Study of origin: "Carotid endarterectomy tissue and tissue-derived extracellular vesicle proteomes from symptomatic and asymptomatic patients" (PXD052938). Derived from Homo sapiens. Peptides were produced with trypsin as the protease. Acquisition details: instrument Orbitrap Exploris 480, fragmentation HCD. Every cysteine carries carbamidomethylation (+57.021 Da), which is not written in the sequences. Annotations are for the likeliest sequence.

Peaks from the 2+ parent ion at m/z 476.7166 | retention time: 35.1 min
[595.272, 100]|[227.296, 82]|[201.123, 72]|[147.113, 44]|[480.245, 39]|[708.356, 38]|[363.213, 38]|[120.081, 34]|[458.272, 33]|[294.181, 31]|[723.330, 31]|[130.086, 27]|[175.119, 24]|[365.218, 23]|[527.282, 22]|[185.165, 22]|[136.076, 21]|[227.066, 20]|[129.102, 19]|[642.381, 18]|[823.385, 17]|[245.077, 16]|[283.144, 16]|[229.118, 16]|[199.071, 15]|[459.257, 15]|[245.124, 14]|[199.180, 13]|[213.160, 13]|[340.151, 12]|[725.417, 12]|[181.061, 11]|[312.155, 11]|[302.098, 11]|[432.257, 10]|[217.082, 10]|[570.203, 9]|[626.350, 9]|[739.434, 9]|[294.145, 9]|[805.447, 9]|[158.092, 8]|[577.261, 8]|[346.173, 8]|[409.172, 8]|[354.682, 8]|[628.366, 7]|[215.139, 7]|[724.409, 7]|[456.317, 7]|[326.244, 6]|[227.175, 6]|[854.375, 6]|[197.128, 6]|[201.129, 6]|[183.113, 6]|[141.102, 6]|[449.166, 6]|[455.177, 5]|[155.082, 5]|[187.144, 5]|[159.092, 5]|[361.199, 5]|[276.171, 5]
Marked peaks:
mz,ion
147.113,y1 +K
294.181,y2 +F
365.218,y3 +A
480.245,y4 +D
595.272,y5 +D
708.356,y6 +L
354.682,y6++
823.385,y7 +D
245.077,b2 +ED
129.102,y1-H2O
130.086,y1-NH3
276.171,y2-H2O
577.261,y5-H2O
346.173,y6-NH3++
227.066,b2-H2O
340.151,b3-H2O
455.177,b4-H2O
570.203,b5-H2O
217.082,a2
302.098,internal DDA
449.166,internal DDAF
120.081,immonium F
Likeliest peptide: EDLDDAFK
Confidence: 99%
Molecular formula: C41H61N9O17 | Calculated mass: 951.4185 Da | Error: +0.1 ppm | Backbone bonds with an ion: 7 of 7 | Residues the ladder does not order: none
Apparently also in the isolation window: VLLVPGPEK/2 at m/z 476.30, with b2 213.160, b3 326.244, y5 527.282, y6 626.350, y7 739.434